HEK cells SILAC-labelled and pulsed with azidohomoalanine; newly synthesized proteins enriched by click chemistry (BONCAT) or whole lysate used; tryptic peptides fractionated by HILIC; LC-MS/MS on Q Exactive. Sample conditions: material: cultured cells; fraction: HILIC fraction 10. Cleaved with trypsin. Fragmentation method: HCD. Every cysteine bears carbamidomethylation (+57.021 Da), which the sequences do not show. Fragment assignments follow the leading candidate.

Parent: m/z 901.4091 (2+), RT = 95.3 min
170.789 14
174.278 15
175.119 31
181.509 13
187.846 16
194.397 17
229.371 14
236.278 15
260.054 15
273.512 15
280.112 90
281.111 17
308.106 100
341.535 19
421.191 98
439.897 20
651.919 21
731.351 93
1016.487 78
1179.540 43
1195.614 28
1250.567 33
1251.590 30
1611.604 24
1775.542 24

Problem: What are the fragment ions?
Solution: 308.106 -> b2, 421.191 -> b3, 731.351 -> y6, 280.112 -> a2, 1016.487 -> y9, 1179.540 -> y10, 1250.567 -> y11, 175.119 -> y1

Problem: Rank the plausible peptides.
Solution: CFLMAYGVEPALCDR
Reliability: 99%

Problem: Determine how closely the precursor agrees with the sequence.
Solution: The m/z should be 901.4071 in theory, so the error is +2.2 ppm.

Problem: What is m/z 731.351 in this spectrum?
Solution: The ion at m/z 731.351 is y6, corresponding to the last 6 residues (PALCDR), charge 1+.